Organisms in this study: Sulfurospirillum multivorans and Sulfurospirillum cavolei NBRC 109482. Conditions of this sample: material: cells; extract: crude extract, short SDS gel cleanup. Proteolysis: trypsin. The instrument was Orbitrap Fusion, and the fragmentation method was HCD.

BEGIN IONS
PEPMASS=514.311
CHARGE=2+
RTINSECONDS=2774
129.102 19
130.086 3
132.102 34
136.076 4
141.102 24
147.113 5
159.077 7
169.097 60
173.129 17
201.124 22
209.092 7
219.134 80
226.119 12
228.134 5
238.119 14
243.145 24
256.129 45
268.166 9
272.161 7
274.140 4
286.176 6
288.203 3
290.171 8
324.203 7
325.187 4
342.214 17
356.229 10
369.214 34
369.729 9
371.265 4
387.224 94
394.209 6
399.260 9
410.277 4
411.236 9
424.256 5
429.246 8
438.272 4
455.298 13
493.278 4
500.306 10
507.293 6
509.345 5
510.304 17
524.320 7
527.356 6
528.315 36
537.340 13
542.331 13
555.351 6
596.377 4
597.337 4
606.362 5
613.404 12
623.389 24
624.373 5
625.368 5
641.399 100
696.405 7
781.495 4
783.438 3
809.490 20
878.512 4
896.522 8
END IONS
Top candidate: NKVSVIPASL
Confidence: 0.99
Modified residues: none
Formula: C46H82N12O14
Calculated mass: 1026.6073 Da
Matched intensity: 79%
Backbone bonds with an ion: 8 of 9
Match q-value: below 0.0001
Fragment annotation:
y1	132.102
y2	219.134
y3	290.171
y4	387.224
y5	500.306
b2	243.145
b3	342.214
b4	429.246
b5	528.315
b6	641.399
b7^2	369.729
b8	809.490
b9	896.522
y2-H2O	201.124
y3-H2O	272.161
y4-H2O	369.214
b2-NH3	226.119
b3-H2O	324.203
b3-NH3	325.187
b4-H2O	411.236
b5-H2O	510.304
b6-H2O	623.389
b6-NH3	624.373
b9-H2O	878.512
a6	613.404
a8	781.495
internal PA-CO	141.102
internal AS	159.077
internal PA	169.097
internal PAS-H2O	238.119
internal PAS	256.129
internal VSV-H2O	268.166
internal VSV	286.176
internal VSVI	399.260